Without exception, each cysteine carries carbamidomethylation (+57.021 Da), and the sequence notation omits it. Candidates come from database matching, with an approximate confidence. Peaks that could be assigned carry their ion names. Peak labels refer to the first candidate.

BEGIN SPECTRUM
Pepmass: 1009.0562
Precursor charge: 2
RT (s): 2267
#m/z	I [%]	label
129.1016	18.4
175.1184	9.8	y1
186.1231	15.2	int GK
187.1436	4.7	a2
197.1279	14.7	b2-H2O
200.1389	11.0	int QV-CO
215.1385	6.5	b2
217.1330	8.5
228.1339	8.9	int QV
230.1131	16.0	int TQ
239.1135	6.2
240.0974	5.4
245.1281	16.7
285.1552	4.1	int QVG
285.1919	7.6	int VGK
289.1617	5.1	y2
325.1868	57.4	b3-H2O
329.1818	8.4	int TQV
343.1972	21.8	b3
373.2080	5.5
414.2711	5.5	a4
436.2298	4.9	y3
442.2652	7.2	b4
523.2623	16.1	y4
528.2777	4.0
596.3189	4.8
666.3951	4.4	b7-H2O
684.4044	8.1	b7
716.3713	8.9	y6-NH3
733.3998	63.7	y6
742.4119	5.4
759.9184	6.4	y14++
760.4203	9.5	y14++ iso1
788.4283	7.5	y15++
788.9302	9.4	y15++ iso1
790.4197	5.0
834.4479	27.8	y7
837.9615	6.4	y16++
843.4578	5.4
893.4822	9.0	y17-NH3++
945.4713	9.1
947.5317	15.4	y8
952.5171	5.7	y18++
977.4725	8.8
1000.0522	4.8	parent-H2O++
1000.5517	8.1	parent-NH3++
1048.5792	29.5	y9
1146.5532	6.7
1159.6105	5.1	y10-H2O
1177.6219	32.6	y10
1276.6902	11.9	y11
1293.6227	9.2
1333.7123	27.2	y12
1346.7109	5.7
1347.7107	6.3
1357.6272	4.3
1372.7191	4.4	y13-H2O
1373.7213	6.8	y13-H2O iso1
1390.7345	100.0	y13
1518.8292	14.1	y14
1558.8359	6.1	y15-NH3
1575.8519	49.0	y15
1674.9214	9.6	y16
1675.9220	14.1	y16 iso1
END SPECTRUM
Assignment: ITQVGKGGVETLTPISFNR
Est. probability: 99%
Other candidates: nothing close
Elemental formula: C89H149N25O28 | Monoisotopic mass: 2016.1004 Da | Error: -1.3 ppm | Share of listed intensity explained: 84% | Backbone bonds with an ion: 17 of 18 | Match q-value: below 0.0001 | Stretches of unproven order: P14-I15

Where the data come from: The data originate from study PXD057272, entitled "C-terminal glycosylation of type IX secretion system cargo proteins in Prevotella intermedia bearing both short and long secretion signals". The sample was obtained from Prevotella intermedia ATCC 25611 = DSM 20706. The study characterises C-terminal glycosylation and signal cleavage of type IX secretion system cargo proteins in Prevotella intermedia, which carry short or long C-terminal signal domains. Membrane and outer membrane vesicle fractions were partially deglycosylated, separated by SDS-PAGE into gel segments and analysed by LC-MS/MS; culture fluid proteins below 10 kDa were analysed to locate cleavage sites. Recorded for this sample: strain: ATCC 25611; medium: brain-heart infusion and tryptic soy broth with hemin, vitamin K and cysteine; time: 24 h growth. Proteolytic enzyme: trypsin. Recorded on Orbitrap Fusion Lumos.